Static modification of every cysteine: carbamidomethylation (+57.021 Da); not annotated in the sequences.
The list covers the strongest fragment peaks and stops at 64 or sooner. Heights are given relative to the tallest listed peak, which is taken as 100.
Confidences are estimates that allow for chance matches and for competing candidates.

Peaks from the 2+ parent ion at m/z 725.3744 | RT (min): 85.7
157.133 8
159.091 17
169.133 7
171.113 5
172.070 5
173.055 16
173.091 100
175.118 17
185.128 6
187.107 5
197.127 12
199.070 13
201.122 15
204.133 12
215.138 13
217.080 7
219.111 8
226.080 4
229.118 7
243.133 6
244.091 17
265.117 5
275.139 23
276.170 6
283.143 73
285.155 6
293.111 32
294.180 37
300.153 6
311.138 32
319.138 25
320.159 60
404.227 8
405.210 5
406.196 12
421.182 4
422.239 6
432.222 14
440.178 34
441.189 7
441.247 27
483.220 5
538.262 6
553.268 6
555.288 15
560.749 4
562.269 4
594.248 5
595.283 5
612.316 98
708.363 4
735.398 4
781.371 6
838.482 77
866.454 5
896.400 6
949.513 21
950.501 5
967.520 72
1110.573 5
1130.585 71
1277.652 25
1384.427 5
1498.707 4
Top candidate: TAFYEIIGNFFK
How sure: 99%
Also possible: none
Precursor mass error: +0.2 ppm | Cleavages seen: 8 of 11 | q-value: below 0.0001 | Order not shown by the fragments: T1-A2, F11-K12
Matched peaks:
294.180  y2
441.247  y3
555.288  y4
612.316  y5
838.482  y7
967.520  y8
1130.585  y9
1277.652  y10
173.091  b2
320.159  b3
483.220  b4
276.170  y2-H2O
538.262  y4-NH3
595.283  y5-NH3
708.363  y6-NH3
949.513  y8-H2O
950.501  y8-NH3
594.248  b5-H2O
171.113  internal IG
172.070  internal GN
215.138  internal EI-CO
219.111  internal AF
243.133  internal EI
265.117  internal YE-CO
283.143  internal FY-CO
285.155  internal IGN
293.111  internal YE
311.138  internal FY
319.138  internal GNF
406.196  internal YEI
432.222  internal IGNF
440.178  internal FYE

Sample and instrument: Species sampled: Phaeodactylum tricornutum. Sample details: material: cells. Proteins were proteolysed with trypsin. Instrument of acquisition: Q Exactive Plus.